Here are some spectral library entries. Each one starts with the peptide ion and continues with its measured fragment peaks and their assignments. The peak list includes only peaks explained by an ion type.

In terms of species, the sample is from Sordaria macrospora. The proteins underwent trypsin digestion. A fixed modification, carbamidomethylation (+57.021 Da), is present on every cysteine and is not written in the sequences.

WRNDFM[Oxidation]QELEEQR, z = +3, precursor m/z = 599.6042
158.093	37	y(1)-17
175.119	199	y(1)
215.139	59	int. EL-28
240.098	47	int. QE-18
243.134	44	int. EL
258.109	73	int. QE
286.151	68	y(2)-17
303.177	440	y(2)
326.162	49	b(2)-17
343.186	47	b(2)
425.174	53	b(6)-17(2+)
432.220	275	y(3)
543.250	101	y(4)-18
555.235	43	b(4)-17
561.262	648	y(4)
572.256	536	b(4)
674.346	999	y(5)
691.329	110	a(5)
702.303	58	b(5)-17
719.325	510	b(5)
785.380	136	y(6)-18
802.361	296	b(6)-64
803.384	474	y(6)
866.359	386	b(6)
913.428	147	y(7)-18
914.428	252	y(7)-17
931.447	317	y(7)
994.412	51	b(7)
1106.444	36	b(8)-17
How sure: 0.99

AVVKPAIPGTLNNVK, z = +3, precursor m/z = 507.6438
127.087	65	int. PG-28
129.102	344	y(1)-18
130.086	60	y(1)-17
143.118	204	a(2)
147.113	106	y(1)
155.081	119	int. PG
169.097	148	int. PA
171.112	173	b(2)
226.155	21	int. KP
228.134	29	int. LN
228.170	124	y(2)-18
229.092	20	int. NN
238.120	29	int. PGT-18
246.179	32	y(2)
256.129	67	int. PGT
270.179	65	b(3)
282.180	219	int. PAI
297.191	104	int. KPA
342.175	22	int. LNN
360.224	53	y(3)
369.212	23	int. IPGT
396.260	29	int. VKPA
410.275	368	int. KPAI
457.241	36	y(4)-17
474.267	138	y(4)
483.255	26	int. PGTLN
538.369	21	a(6)
566.366	584	b(6)
587.353	146	y(5)
597.301	55	int. PGTLNN
651.452	70	a(7)
670.386	20	y(6)-18
679.449	412	b(7)
688.400	194	y(6)
727.409	127	y(7)-18
728.394	41	y(7)-17
745.419	710	y(7)
824.459	392	y(8)-18
825.447	49	y(8)-17
842.472	999	y(8)
1123.647	37	y(11)
How sure: 0.99

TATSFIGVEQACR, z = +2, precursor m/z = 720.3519
120.081	68	immonium F
145.097	100	a(2)
173.092	149	b(2)
175.119	56	y(1)
235.107	15	int. SF
256.129	37	b(3)-18
274.140	43	b(3)
335.149	29	y(2)
343.162	67	b(4)-18
406.185	51	y(3)
480.242	11	a(5)
490.231	88	b(5)-18
508.240	22	b(5)
534.244	84	y(4)
603.313	21	b(6)-18
663.286	204	y(5)
762.357	125	y(6)
802.350	32	y(7)-17
819.376	999	y(7)
888.456	15	b(9)-18
932.462	483	y(8)
1079.527	191	y(9)
1166.558	182	y(10)
1267.611	79	y(11)
How sure: 0.99